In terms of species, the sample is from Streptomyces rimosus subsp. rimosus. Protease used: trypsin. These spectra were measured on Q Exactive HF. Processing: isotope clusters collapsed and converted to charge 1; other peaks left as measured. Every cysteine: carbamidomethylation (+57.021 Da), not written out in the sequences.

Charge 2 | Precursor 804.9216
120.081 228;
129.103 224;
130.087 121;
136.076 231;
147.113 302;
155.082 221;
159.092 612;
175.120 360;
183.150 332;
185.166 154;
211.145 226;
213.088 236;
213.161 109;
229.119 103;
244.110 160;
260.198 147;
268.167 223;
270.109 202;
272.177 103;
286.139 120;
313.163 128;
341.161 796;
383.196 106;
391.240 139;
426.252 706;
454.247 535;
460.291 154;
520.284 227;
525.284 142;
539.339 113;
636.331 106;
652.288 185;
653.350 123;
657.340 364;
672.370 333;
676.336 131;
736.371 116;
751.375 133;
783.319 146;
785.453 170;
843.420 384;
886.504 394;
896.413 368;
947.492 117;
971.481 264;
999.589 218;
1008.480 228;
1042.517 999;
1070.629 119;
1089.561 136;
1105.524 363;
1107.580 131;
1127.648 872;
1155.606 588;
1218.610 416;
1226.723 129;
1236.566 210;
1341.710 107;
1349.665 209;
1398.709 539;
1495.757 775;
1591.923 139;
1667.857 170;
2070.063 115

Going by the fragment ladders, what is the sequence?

With a charge of 2+, the precursor at m/z 804.9216 amounts to 1607.829 Da as a neutral molecule.

y series from the C-terminal end, starting value H2O + H+ (19.018):
y1 147.113: +128.095 = K
y2 260.198: +113.085 = L/I
y3 391.240: +131.042 = M
y4 520.284: +129.044 = E
y5 657.340: +137.056 = H
y6 843.420: +186.080 = W
y7 971.481: +128.061 = Q
y8 1042.517: +71.036 = A
y9 1155.606: +113.089 = L/I
y11 1398.709: +243.103 = a gap, perhaps D + K, or D + Q, or E + N, or G + W
y12 1495.757: +97.048 = P
From the last y ion up to MH+: 113.08 = L/I

b series, read from the N-terminus, starting from a proton (1.007):
b2 211.145: +210.138 = a gap, perhaps L/I + P
b3 268.167: +57.022 = G
b4 454.247: +186.080 = W
b(n) 1089.561: +635.314 = an unassigned stretch
b(n) 1218.610: +129.049 = E
Difference between MH+ less water and the last b ion: 372.22 = an unassigned stretch

With a calculated mass of 1607.828 Da, LPGWIAQWHEMIK is the matched peptide. The masses do not tell L from I, so that choice is not read from the ladders.

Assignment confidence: very strong
Fragment annotation: y1-H2O = 129.10; y1-NH3 = 130.09; y1 = 147.11; internal PG = 155.08; W immonium = 159.09; a2 = 183.15; b2 = 211.15; internal GW = 244.11; y2 = 260.20; b3 = 268.17; internal PGW = 341.16; y3 = 391.24; a4 = 426.25; b4 = 454.25; y4 = 520.28; internal PGWIA = 525.28; y5 = 657.34; y6 = 843.42; y7 = 971.48; y8 = 1042.52; b9 = 1089.56; y9 = 1155.61; b10 = 1218.61; y11 = 1398.71; y12 = 1495.76